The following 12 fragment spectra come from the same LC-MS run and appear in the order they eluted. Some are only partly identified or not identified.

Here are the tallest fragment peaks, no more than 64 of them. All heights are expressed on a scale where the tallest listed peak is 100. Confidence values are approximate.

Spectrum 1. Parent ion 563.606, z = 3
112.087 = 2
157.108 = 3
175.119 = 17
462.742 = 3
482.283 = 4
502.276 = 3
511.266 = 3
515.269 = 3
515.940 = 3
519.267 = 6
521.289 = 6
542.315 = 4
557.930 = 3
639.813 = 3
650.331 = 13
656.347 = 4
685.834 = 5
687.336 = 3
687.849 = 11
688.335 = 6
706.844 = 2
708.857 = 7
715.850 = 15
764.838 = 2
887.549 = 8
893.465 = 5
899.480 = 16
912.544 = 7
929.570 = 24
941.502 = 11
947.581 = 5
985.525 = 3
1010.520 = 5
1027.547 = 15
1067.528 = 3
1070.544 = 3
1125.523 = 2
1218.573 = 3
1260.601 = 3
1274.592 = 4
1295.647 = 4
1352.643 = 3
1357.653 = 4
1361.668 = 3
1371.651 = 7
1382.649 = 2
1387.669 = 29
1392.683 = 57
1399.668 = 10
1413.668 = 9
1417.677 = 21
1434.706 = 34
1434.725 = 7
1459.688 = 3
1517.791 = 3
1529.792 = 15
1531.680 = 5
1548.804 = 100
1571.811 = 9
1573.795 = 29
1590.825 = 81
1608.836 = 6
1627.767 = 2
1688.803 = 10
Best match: [TMTpro]-SEESRSS[Phospho]PNRR (prob. 55%) / [TMTpro]-SEESRS[Phospho]SPNRR (prob. 35%)
The site of the modification is ambiguous.
Marked peaks under the best match: imm R-NH3 (112.09), y1-H2O (157.11), y1 (175.12), b2 (521.29), y4 (542.32), prec-NH3^3 (557.93), b3 (650.33), b10-H3PO4^2 (708.86), b5 (893.47), y8-H3PO4 (941.50), y9-H3PO4 (1070.54), prec (1688.80)

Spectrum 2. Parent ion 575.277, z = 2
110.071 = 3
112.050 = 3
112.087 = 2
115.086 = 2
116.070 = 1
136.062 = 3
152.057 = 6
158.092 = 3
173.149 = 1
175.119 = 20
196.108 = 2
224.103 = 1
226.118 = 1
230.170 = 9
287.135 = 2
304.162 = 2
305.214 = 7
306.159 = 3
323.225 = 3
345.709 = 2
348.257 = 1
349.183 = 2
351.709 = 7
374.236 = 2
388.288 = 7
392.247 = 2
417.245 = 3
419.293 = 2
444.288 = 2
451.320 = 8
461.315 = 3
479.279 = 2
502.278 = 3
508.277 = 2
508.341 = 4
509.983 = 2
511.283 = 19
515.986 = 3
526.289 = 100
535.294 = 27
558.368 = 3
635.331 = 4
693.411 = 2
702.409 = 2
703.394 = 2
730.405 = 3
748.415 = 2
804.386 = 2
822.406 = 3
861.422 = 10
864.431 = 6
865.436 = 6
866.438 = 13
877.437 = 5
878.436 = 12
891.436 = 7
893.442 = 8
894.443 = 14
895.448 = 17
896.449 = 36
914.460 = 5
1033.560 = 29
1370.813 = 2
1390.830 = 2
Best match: [TMTpro]-SSS[Phospho]SLER (prob. 55%) / [TMTpro]-SSSS[Phospho]LER (prob. 40%)
The site of the modification is ambiguous.
Marked peaks under the best match: imm R-NH3 (112.09), y1-NH3 (158.09), y1 (175.12), y2-NH3 (287.14), y2 (304.16), whole tag (305.21), b1 (392.25), y3 (417.25), b2 (479.28), prec-H3PO4^2 (526.29), b4-H3PO4 (635.33), b5-H3PO4 (748.42)

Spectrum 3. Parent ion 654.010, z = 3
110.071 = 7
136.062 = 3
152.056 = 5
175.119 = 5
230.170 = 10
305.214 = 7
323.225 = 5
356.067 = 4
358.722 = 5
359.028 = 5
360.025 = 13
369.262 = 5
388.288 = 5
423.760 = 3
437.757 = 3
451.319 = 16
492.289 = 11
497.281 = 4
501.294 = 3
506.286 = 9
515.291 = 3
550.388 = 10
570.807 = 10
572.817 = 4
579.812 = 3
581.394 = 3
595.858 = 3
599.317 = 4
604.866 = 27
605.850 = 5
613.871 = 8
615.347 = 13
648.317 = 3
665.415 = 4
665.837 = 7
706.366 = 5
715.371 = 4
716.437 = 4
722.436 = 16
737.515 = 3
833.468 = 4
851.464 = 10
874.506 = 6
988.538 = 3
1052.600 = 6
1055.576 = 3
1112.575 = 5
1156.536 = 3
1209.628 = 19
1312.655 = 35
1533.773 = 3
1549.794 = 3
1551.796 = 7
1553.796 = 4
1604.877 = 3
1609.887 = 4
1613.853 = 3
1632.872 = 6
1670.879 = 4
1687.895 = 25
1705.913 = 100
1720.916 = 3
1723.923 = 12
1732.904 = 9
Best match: [TMTpro]-RSVS[Phospho]ASHEGDVK[TMTpro] (prob. 50%) / [TMTpro]-RS[Phospho]VSASHEGDVK[TMTpro] (prob. 40%)
The site of the modification is ambiguous.
Marked peaks under the best match: imm H (110.07), whole tag (305.21), b4-H3PO4^2 (358.72), b6-H3PO4^2 (437.76), y1 (451.32), b7-H3PO4^2 (506.29), y2 (550.39), b8-H3PO4^2 (570.81), b9-H3PO4^2 (599.32), y3 (665.42), b11-H3PO4^2 (706.37), b4-H3PO4 (716.44), y4 (722.44), y5-H2O (833.47), b6-H3PO4 (874.51), y6 (988.54), b10-H3PO4 (1312.66)

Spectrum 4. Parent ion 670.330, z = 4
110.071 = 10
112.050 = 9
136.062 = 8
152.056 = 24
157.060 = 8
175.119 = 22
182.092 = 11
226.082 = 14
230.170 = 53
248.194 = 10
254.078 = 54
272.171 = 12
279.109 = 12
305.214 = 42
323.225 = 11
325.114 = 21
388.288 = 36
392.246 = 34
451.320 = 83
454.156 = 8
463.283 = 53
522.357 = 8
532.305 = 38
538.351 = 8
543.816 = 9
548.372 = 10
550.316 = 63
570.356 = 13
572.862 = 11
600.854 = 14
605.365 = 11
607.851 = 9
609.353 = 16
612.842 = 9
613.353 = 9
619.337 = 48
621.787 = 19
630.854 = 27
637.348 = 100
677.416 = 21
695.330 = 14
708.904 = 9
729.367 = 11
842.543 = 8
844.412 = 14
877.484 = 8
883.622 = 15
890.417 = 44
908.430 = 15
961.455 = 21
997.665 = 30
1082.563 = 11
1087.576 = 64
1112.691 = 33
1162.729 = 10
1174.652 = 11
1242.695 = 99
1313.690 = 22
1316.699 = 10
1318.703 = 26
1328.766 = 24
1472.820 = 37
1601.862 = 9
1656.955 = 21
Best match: [TMTpro]-SASSSS[Phospho]DAEGSSEDNK[TMTpro]K[TMTpro] (prob. 75%) / [TMTpro]-SASSS[Phospho]SDAEGSSEDNK[TMTpro]K[TMTpro] (prob. 20%)
The site of the modification is ambiguous.
Marked peaks under the best match: whole tag (305.21), b1 (392.25), y1 (451.32), b2 (463.28), b3-H2O (532.31), b3 (550.32), a4 (609.35), b4-H2O (619.34), b4 (637.35), y2 (883.62), b7-H3PO4 (908.43), y3 (997.67), y4 (1112.69), y6 (1328.77), y8 (1472.82), y9 (1601.86)

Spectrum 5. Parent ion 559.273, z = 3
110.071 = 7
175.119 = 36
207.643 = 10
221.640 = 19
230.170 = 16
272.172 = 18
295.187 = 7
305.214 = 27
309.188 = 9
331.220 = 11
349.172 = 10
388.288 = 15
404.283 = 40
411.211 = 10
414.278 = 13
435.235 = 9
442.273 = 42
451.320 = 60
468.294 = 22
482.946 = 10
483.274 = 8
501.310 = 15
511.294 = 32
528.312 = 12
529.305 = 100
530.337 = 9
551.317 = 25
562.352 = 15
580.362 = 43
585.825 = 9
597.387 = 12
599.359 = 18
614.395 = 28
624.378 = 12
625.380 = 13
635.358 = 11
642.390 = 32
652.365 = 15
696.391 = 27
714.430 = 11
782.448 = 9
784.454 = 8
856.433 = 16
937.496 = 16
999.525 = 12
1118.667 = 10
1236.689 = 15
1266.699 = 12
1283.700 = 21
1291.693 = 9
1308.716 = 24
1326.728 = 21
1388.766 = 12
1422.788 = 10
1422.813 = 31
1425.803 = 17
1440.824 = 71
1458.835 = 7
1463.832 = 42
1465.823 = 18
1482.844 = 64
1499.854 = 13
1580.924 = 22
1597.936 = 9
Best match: [TMTpro]-VM[Oxidation]TASGSSS[Phospho]PVPR (prob. 45%) / [TMTpro]-VM[Oxidation]TASGS[Phospho]SSPVPR (prob. 15%) / [TMTpro]-VM[Oxidation]TASGSS[Phospho]SPVPR (prob. 15%) / [TMTpro]-VM[Oxidation]TAS[Phospho]GSSSPVPR (prob. 10%)
The site of the modification is ambiguous.
Marked peaks under the best match: y1 (175.12), y2 (272.17), whole tag (305.21), b1 (404.28), y4 (468.29), b2 (551.32), b3 (652.37)

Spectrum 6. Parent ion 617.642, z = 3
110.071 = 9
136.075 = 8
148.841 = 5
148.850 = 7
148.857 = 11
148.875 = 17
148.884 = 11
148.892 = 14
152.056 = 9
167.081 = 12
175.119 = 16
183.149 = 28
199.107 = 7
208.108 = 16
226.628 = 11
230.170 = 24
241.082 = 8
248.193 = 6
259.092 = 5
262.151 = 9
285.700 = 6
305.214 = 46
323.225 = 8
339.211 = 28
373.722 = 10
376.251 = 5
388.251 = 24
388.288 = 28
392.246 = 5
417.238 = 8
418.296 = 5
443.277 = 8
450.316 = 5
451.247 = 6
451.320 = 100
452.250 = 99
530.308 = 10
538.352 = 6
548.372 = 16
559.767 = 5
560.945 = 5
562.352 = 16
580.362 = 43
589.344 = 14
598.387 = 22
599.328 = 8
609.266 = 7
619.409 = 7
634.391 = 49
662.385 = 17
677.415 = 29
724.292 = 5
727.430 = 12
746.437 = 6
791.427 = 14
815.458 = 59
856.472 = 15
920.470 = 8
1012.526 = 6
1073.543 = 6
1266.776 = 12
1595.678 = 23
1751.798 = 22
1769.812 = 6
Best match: [TMTpro]-M[Oxidation]PIEESS[Phospho]PEK[TMTpro] (prob. 98%)
Marked peaks: whole tag (305.21), y3^2 (339.21), y4-H3PO4^2 (373.72), y5-H3PO4^2 (417.24), y1 (451.32), b1 (452.25), y2-H2O (562.35), y2 (580.36), b3-CH4SO (598.39), a3 (634.39), b3 (662.39), y3 (677.42), b4-CH4SO (727.43), y4-H3PO4 (746.44), b4 (791.43), b5-CH4SO (856.47), b5 (920.47)

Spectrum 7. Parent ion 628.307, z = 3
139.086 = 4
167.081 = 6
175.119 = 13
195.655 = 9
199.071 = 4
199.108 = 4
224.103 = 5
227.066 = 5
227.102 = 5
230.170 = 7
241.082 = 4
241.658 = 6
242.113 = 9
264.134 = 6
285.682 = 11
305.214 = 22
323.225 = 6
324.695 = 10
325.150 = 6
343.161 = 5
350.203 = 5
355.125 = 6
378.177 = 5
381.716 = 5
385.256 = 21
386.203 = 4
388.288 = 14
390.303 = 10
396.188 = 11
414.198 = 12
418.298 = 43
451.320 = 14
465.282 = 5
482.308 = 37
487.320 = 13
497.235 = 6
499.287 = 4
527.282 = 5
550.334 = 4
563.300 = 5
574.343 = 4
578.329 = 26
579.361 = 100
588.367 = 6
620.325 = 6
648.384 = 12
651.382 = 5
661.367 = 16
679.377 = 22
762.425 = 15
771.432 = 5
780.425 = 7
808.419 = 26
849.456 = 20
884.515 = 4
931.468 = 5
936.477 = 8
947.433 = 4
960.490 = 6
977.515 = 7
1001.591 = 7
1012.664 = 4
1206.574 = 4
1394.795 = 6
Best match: [TMTpro]-IC[Carbamidomethyl]TEQSNS[Phospho]PPPIR (prob. 99%)
Marked peaks: y1 (175.12), y4^2 (241.66), whole tag (305.21), y6-H3PO4^2 (324.70), y7-H3PO4^2 (381.72), y3 (385.26), a1 (390.30), b1 (418.30), y4-NH3 (465.28), y4 (482.31), a2 (550.33), b2 (578.33), y5 (579.36), y6-H3PO4 (648.38), a3 (651.38), b3-H2O (661.37), b3 (679.38), y7-H3PO4 (762.43), a4 (780.43), b4 (808.42), y8-H3PO4 (849.46), b5 (936.48), y8 (947.43), y9-H3PO4 (977.52), b8-H3PO4 (1206.57)

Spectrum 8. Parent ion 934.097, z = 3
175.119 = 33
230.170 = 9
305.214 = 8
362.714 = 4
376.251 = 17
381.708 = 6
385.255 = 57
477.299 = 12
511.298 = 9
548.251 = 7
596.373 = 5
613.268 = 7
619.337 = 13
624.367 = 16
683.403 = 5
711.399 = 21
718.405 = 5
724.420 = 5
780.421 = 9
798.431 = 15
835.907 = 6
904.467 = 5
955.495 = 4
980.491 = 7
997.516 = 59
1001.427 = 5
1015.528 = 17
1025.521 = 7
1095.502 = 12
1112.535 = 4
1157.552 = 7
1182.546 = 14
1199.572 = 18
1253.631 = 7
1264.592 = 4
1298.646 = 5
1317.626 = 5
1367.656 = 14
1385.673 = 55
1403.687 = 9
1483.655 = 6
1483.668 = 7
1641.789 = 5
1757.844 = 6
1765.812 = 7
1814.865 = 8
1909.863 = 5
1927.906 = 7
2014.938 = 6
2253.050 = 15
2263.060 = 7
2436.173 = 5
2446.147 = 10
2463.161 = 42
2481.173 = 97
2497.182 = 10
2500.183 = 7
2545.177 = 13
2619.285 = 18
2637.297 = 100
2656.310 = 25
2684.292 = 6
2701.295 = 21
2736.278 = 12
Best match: [TMTpro]-ATFSSM[Oxidation]SGLDSVSDSGEGRGS[Phospho]PLR (prob. 99%)
Marked peaks: y1 (175.12), whole tag (305.21), y7-H3PO4^2 (362.71), b1 (376.25), y3 (385.26), b2 (477.30), y5-H3PO4 (511.30), y10^2 (548.25), a3 (596.37), b3 (624.37), a4 (683.40), b4 (711.40), y7-H3PO4 (724.42), b5-H2O (780.42), b5 (798.43), y17-H3PO4^2 (835.91), y10-H3PO4 (997.52), b8-CH4SO (1025.52), y10 (1095.50), y11-H3PO4 (1112.54), y12-H3PO4 (1199.57), b10-CH4SO (1253.63), b23-H3PO4^2 (1264.59), y13-H3PO4 (1298.65), b10 (1317.63), y14-H3PO4 (1385.67), y14 (1483.66), b14-CH4SO (1641.79), y18-H3PO4 (1757.84)

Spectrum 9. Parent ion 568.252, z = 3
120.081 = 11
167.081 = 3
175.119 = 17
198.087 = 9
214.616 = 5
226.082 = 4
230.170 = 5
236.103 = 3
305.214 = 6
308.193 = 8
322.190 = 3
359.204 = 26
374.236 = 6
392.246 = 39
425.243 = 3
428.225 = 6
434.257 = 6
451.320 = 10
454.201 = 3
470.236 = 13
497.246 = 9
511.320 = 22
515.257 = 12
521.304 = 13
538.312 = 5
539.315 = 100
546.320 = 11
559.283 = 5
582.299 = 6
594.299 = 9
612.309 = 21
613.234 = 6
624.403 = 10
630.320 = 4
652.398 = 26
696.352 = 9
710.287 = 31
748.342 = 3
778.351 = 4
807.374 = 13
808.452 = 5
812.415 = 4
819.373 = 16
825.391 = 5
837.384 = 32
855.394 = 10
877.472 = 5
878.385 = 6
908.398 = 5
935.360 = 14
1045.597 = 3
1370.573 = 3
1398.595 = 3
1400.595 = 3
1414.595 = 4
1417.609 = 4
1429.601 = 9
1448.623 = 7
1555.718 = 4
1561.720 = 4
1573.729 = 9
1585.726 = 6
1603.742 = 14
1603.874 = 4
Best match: [TMTpro]-SFISSS[Phospho]PSS[Phospho]PSR (prob. 45%) / [TMTpro]-SFIS[Phospho]SSPSS[Phospho]PSR (prob. 30%) / [TMTpro]-SFISS[Phospho]SPSS[Phospho]PSR (prob. 25%)
The site of the modification is ambiguous.
Marked peaks under the best match: imm F (120.08), y1 (175.12), y4-H3PO4^2 (214.62), whole tag (305.21), y3 (359.20), b1 (392.25), y4-H3PO4 (428.23), a2 (511.32), y5-H3PO4 (515.26), b2-H2O (521.30), b2 (539.32), y6-H3PO4 (612.31), y5 (613.23), a3 (624.40), b3 (652.40), y6 (710.29), b5-H2O (808.45)

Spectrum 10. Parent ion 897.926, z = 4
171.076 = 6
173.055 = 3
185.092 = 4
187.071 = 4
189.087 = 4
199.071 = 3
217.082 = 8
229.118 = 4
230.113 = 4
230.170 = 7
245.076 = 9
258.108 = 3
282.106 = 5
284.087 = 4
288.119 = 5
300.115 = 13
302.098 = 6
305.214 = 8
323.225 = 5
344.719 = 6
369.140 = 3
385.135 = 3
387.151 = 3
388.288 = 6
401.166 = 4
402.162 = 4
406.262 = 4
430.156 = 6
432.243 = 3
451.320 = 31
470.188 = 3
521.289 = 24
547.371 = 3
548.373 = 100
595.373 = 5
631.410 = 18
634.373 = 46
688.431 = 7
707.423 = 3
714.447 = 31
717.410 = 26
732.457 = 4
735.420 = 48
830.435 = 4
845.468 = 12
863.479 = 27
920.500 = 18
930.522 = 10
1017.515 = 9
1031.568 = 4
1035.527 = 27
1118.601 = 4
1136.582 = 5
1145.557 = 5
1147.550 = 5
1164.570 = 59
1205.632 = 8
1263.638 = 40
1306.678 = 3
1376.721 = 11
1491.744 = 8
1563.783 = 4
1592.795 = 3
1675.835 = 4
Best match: [TMTpro]-TDLTQGDEVIDTTSEAGETSSTSETT[Phospho]PK[TMTpro] (prob. 95%)
Marked peaks: internal TS-H2O (171.08), internal GD (173.06), internal GE (187.07), internal TS (189.09), internal DT-H2O (199.07), internal DT (217.08), internal DL (229.12), internal TQ (230.11), internal DE (245.08), internal EAG (258.11), internal GDE-H2O (284.09), internal SEA (288.12), internal GDE (302.10), whole tag (305.21), internal EAGE (387.15), internal GDEV (401.17), internal TQGD (402.16), b1 (406.26), internal QGDE (430.16), y1 (451.32), b2 (521.29), y2 (548.37), y3-H3PO4 (631.41), b3 (634.37), a4 (707.42), b4-H2O (717.41), y4-H3PO4 (732.46), b4 (735.42), y4 (830.44), b5-H2O (845.47), b5 (863.48), b6 (920.50), b7-H2O (1017.52), b7 (1035.53), a8 (1136.58), y7 (1147.55), b8 (1164.57), b9 (1263.64), b10 (1376.72), b11 (1491.74), b12 (1592.80), b13-H2O (1675.84)

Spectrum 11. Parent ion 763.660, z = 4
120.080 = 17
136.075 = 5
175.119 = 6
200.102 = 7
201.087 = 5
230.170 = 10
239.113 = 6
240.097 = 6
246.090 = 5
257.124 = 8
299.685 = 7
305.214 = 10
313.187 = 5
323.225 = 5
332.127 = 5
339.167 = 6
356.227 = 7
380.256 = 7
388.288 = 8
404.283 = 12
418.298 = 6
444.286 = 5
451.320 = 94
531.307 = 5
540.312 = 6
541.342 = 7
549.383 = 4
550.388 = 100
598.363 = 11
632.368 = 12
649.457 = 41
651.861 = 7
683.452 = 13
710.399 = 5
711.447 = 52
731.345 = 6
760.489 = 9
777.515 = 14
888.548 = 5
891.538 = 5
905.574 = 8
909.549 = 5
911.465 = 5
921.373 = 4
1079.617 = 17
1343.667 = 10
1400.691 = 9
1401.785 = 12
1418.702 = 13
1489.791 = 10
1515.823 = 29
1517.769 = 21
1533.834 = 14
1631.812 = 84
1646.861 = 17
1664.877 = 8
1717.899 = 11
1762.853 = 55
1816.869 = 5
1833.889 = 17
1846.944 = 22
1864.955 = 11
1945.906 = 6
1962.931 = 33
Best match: [TMTpro]-VHGLPTTS[Phospho]PSGVNMAELAQQVVK[TMTpro] (prob. 80%) / [TMTpro]-VHGLPTT[Phospho]SPSGVNMAELAQQVVK[TMTpro] (prob. 15%)
The site of the modification is ambiguous.
Marked peaks under the best match: internal AQ (200.10), internal AE (201.09), internal NM (246.09), internal QQ (257.12), b3^2 (299.69), whole tag (305.21), internal LAQ (313.19), internal MAE (332.13), b4^2 (356.23), b1 (404.28), y1 (451.32), b8-H3PO4^2 (540.31), b2 (541.34), y2 (550.39), b3 (598.36), y3 (649.46), a4 (683.45), b12-H3PO4^2 (710.40), b4 (711.45), y4-NH3 (760.49), y4 (777.52), y5-NH3 (888.55), b6-H2O (891.54), y5 (905.57), b6 (909.55), b8-H3PO4 (1079.62), b10-H2O (1343.67), b11-H2O (1400.69), b11 (1418.70), b12 (1517.77), b13-H3PO4 (1533.83), b13 (1631.81), b14-H3PO4 (1664.88), b14 (1762.85), b15-NH3 (1816.87), b15 (1833.89), b16-H3PO4 (1864.96), b16-NH3 (1945.91), b16 (1962.93)

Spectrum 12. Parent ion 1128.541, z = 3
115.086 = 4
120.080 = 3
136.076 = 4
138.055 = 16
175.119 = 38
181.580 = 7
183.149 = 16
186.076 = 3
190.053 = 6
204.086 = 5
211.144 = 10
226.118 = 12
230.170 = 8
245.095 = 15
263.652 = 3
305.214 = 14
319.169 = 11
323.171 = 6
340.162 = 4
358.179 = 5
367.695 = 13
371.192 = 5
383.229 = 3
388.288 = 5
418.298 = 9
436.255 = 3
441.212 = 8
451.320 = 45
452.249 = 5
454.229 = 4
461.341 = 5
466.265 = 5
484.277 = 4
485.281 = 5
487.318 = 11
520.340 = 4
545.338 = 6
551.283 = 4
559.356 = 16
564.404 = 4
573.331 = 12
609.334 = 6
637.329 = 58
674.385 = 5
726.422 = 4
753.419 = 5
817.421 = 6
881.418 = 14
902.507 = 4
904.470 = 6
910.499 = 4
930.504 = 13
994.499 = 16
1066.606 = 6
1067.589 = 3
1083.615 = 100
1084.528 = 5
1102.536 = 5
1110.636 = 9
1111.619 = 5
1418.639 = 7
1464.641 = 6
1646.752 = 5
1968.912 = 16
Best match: [TMTpro]-M[Oxidation]GQPM[Oxidation]LPILPPQLDSNDS[Phospho]ETEDATVLR (prob. 80%) / [TMTpro]-M[Oxidation]GQPM[Oxidation]LPILPPQLDS[Phospho]NDSETEDATVLR (prob. 10%)
The site of the modification is ambiguous.
Marked peaks under the best match: y1 (175.12), whole tag (305.21), internal PPQ (323.17), internal PM[Oxidation]L (358.18), internal LPPQ (436.26), b1 (452.25), internal PQLD (454.23), internal PPQLD (551.28), y5 (559.36), b3-CH4SO (573.33), a3 (609.33), b3 (637.33), y6 (674.39), b5-CH4SO (817.42), b5 (881.42), y8 (904.47), b6-CH4SO (930.50), b6 (994.50), y10-H3PO4 (1102.54), y13-H3PO4 (1418.64), y15-H3PO4 (1646.75), y18-H3PO4 (1968.91)

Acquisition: The material is from Mus musculus. Conditions of this sample: material: chondrocytes; extract: phosphopeptide enriched (Fe-NTA); fraction: 05. Protein digestion was performed with trypsin. The instrument used was Orbitrap Fusion Lumos.